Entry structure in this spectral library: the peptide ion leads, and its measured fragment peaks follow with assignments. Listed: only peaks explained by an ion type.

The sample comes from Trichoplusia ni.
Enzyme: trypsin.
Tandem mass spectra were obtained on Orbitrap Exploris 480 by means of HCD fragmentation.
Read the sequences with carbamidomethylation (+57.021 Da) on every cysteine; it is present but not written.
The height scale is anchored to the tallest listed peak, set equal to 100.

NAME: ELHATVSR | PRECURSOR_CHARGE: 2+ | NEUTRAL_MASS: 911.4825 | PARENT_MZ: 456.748
Ion m/z, int [%], Ion
670.367, 37, y6
533.308, 100, y5
515.301, 9, y5-H2O
462.270, 37, y4
447.748, 21, prec-H2O^2
380.197, 23, b3
362.185, 26, b3-H2O
335.687, 88, y6^2
326.683, 22, y6-H2O^2
262.153, 9, y2
215.141, 28, a2
209.105, 18, internal-HA
175.120, 11, y1
Reliability: 99%

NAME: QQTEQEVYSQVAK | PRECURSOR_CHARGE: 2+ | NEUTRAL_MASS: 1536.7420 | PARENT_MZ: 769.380
Ion m/z, int [%], Ion
1302.610, 13, b11-H2O
1281.643, 66, y11
1203.534, 25, b10-H2O
1180.593, 27, y10
1051.549, 44, y9
1034.527, 32, y9-NH3
988.445, 17, b8-H2O
923.489, 63, y8
905.480, 9, y8-H2O
825.379, 35, b7-H2O
794.446, 66, y7
760.378, 97, prec-H2O^2
727.296, 26, b6-NH3
726.312, 22, b6-H2O
695.377, 100, y6
598.254, 11, b5-NH3
532.314, 70, y5
517.274, 13, y9-H2O^2
488.203, 8, internal-TEQE
487.221, 9, b4
478.234, 13, internal-VYSQ
470.189, 18, b4-NH3
469.208, 15, b4-H2O
445.279, 17, y4
428.253, 9, y4-NH3
379.163, 14, internal-YSQ
361.153, 8, internal-YSQ-H2O
359.157, 11, internal-QTE
357.180, 12, internal-QEV
341.148, 55, b3-NH3
340.163, 9, b3-H2O
317.220, 35, y3
315.168, 11, internal-SQV
258.110, 26, internal-EQ
257.126, 39, b2
240.100, 83, b2-NH3
239.115, 37, b2-H2O
231.099, 22, internal-TE
218.151, 63, y2
216.099, 14, internal-SQ
213.089, 19, internal-TE-H2O
203.104, 11, internal-TE-CO
200.141, 10, y2-H2O
147.114, 35, y1
136.077, 34, imm. Y
130.087, 19, y1-NH3
129.103, 25, y1-H2O
Reliability: 99%

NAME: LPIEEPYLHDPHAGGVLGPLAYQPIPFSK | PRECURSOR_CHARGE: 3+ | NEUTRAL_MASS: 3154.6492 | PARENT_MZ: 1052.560
Ion m/z, int [%], Ion
1643.922, 6, y16
1431.817, 10, y13+i
1430.816, 10, y13
1317.731, 18, y12
1288.189, 18, y24^2+i
1287.690, 6, y24^2
1260.704, 10, y11
1207.607, 42, b10
975.545, 23, y19^2+i
975.038, 11, y19^2
863.938, 14, b16^2+i
863.441, 8, b16^2
814.410, 9, b15^2+i
813.911, 5, b15^2
799.445, 7, y7-NH3
721.368, 6, b12^2
688.408, 36, y6
626.298, 22, internal-PYLHD
582.316, 22, b5
573.307, 5, internal-PLAYQ
519.271, 9, internal-PHAGGV
478.269, 100, y4
469.234, 19, internal-PIEE
460.259, 8, y4-H2O
453.272, 14, b4
389.185, 7, internal-YQP
381.216, 7, y3
340.188, 12, internal-PIE
332.162, 7, internal-PFS
324.232, 5, b3
292.131, 6, internal-YQ
261.126, 8, internal-PY
253.095, 5, internal-HD
245.131, 7, internal-PF
235.121, 12, internal-PH
234.146, 22, y2
217.135, 8, internal-PF-CO
211.145, 39, b2
183.151, 34, a2
136.077, 7, imm. Y
Reliability: 99%

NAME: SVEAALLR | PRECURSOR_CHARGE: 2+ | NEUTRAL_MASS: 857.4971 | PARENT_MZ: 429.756
Ion m/z, int [%], Ion
672.407, 79, y6
654.397, 11, y6-H2O
543.365, 20, y5
472.326, 15, y4
401.290, 10, y3
288.206, 11, y2
187.109, 34, b2
175.121, 15, y1
159.114, 100, a2
Reliability: 99%